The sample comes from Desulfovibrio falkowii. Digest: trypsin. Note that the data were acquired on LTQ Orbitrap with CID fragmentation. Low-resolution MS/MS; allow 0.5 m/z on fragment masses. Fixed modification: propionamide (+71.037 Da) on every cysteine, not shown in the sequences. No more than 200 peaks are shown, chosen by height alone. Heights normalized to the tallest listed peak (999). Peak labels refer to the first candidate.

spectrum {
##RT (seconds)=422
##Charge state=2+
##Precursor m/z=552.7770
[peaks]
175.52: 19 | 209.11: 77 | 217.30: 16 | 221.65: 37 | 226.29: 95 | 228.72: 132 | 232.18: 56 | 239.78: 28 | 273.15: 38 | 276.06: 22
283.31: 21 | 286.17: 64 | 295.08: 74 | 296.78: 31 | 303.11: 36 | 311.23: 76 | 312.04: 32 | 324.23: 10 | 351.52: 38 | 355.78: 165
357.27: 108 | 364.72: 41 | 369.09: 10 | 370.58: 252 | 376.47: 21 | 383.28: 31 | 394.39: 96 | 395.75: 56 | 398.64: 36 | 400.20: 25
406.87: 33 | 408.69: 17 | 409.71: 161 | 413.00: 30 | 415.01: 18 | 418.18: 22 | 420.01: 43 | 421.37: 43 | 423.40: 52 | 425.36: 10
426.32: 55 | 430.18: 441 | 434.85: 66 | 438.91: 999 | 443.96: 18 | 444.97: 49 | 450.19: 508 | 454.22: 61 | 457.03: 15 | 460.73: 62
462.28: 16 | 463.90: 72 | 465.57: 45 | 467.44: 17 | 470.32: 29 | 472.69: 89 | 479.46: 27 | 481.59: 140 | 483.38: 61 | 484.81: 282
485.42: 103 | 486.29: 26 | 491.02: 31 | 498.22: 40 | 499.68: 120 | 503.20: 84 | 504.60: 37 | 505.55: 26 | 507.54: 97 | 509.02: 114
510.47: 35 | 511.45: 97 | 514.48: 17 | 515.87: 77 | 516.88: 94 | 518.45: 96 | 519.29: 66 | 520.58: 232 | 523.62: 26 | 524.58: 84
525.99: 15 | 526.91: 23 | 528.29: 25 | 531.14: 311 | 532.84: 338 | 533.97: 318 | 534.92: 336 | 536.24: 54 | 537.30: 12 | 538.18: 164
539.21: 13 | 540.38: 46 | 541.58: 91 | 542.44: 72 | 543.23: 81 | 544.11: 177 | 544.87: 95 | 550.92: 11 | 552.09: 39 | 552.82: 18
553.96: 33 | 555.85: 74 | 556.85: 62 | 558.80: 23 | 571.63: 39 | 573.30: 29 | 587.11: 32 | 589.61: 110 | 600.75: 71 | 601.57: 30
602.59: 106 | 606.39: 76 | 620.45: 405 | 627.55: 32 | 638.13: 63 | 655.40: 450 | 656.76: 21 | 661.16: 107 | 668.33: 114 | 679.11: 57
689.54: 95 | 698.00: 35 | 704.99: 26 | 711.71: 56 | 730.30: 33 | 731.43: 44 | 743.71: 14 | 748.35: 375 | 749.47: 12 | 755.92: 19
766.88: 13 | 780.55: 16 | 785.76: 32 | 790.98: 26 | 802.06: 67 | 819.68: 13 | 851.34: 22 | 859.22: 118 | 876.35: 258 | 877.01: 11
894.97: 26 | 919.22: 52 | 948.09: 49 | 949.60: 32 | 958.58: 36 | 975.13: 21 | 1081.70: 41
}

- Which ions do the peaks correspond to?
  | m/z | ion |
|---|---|
| 303.11 | y2 +QR |
| 450.19 | y3 +M[Oxidation] |
| 620.45 | y5 +AV |
| 748.35 | y6 +Q |
| 876.35 | y7 +Q |
| 438.91 | y7(2+) |
| 503.20 | y8(2+) +E |
| 357.27 | b3 +VEQ |
| 485.42 | b4 +Q |
| 655.40 | b6 +AV |
| 286.17 | y2-NH3 |
| 538.18 | b5-H2O |
| 486.29 | b4 M+1 |
| 749.47 | y6 M+1 |

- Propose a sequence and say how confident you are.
  VEQQAVM[Oxidation]QR (confidence 0.99)

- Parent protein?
  Formate--tetrahydrofolate ligase (fhs, A0ABQ0E724), residues 48 to 56.

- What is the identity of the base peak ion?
  The signal at m/z 438.91 corresponds to y7(2+), namely the last 7 residues (QQAVMQR), charge 2+.

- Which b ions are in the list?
  b3, b4 and b6.